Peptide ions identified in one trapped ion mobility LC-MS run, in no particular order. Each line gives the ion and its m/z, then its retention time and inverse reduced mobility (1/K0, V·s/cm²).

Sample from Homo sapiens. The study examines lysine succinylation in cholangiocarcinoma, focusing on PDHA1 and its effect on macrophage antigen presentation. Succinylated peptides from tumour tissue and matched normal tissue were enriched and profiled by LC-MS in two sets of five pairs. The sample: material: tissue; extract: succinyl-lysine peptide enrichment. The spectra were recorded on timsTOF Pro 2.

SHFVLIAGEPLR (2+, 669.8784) RT 36.6 min; 1/K0 = 0.978
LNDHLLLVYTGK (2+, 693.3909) RT 38.1 min; 1/K0 = 1.012
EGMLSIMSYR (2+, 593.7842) RT 44.2 min; 1/K0 = 0.926
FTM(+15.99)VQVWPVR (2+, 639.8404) RT 42.2 min; 1/K0 = 0.921
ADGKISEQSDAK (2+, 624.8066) RT 6.2 min; 1/K0 = 0.950
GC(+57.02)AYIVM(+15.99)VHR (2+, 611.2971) RT 18.4 min; 1/K0 = 0.944
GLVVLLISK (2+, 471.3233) RT 49.5 min; 1/K0 = 0.852
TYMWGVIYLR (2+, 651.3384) RT 54.2 min; 1/K0 = 0.978
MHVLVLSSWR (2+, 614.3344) RT 39.2 min; 1/K0 = 0.941
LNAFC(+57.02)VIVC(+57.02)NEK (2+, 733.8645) RT 42.8 min; 1/K0 = 0.998
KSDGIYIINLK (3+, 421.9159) RT 36.0 min; 1/K0 = 0.773
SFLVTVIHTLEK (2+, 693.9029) RT 52.0 min; 1/K0 = 1.029
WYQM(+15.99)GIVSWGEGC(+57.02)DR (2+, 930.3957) RT 42.1 min; 1/K0 = 1.106
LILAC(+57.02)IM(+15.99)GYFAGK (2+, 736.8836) RT 53.5 min; 1/K0 = 1.020
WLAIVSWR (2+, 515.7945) RT 51.9 min; 1/K0 = 0.865
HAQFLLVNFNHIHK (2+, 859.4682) RT 32.0 min; 1/K0 = 1.159
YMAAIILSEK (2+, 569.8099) RT 39.8 min; 1/K0 = 0.904
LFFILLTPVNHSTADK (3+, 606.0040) RT 54.6 min; 1/K0 = 0.880
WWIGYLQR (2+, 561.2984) RT 49.5 min; 1/K0 = 0.894
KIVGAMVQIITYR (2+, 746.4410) RT 40.7 min; 1/K0 = 1.019
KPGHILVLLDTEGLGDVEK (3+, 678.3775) RT 43.5 min; 1/K0 = 0.903
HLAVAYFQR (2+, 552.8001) RT 24.8 min; 1/K0 = 0.905
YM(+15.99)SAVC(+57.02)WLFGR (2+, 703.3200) RT 52.2 min; 1/K0 = 0.965
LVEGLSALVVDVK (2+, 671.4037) RT 51.6 min; 1/K0 = 0.984
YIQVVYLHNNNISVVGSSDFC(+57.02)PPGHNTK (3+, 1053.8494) RT 42.1 min; 1/K0 = 1.135
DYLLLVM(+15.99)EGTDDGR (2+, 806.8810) RT 46.8 min; 1/K0 = 1.053
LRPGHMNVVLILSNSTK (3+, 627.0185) RT 36.2 min; 1/K0 = 0.845
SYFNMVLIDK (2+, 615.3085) RT 48.5 min; 1/K0 = 0.928
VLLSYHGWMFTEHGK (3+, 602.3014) RT 39.2 min; 1/K0 = 0.879